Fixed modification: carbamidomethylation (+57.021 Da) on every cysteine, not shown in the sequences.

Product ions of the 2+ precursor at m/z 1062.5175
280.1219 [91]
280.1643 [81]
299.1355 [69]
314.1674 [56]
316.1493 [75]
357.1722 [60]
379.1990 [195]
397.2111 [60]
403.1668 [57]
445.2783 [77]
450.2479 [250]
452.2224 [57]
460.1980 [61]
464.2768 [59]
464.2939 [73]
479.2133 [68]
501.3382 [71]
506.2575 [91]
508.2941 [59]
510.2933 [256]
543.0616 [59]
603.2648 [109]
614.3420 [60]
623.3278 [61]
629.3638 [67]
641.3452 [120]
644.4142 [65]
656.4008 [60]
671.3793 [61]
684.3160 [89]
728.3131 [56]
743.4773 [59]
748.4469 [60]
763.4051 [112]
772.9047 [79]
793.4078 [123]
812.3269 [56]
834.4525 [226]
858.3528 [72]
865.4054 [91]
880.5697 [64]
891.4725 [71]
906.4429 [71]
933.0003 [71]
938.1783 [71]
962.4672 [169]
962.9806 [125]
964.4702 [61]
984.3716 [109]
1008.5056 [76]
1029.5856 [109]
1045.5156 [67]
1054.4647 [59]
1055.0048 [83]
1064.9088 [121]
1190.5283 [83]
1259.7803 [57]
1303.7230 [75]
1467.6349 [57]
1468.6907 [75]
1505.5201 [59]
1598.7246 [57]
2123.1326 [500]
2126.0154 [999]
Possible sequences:
#1 EAPVIMCTSEATAEAIFGAR | 90%
Mods: only the fixed ones
Monoisotopic mass: 2123.0027 Da
Error: +8.3 ppm
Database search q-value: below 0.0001
From protein: Two-component receiver protein CleD (cleD, A0A0H3CCM2)
Order not fixed by the main ion series: E1-A2, P3-V4, C7-T12, E14-I16, F17-R20
Peak identities: 379.1990 -> b(4)-H2O+, 397.2111 -> b(4)+, 450.2479 -> y(4)+, 510.2933 -> b(5)+, 623.3278 -> b(6)-H2O+, 641.3452 -> b(6)+, 763.4051 -> y(7)+, 834.4525 -> y(8)+, 962.4672 -> y(18)++

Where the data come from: The sample analysed here came from Caulobacter vibrioides NA1000. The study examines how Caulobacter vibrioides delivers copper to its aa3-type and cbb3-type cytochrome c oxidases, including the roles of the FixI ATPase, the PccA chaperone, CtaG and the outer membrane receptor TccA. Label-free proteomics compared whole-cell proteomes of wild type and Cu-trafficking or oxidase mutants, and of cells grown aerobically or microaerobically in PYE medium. The sample: strain: NA1000; material: whole cells. The digestion used trypsin. Measurements were performed with timsTOF Pro as the instrument.